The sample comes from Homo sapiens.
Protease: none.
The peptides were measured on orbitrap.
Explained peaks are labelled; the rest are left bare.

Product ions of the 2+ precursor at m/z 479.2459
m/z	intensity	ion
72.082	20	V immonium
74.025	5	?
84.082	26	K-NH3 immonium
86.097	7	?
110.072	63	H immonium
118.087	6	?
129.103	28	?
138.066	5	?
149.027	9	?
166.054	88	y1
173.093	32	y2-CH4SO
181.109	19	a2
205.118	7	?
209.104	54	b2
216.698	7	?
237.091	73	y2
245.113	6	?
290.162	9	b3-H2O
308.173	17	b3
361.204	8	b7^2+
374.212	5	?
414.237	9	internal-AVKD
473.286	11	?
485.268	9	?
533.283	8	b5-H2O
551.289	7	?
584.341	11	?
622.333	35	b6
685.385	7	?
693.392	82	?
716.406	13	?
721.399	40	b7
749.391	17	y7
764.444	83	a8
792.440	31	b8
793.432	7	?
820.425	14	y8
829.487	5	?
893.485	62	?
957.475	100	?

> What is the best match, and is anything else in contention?
HAVKDAVAM[Oxidation] (confidence 99%)

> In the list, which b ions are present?
b2, b3, b6, b7 and b8.

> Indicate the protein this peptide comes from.
Lysine-specific demethylase 3A (KDM3A, Q9Y4C1), residues 1302 to 1310.

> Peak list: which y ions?
y1, y2, y7 and y8.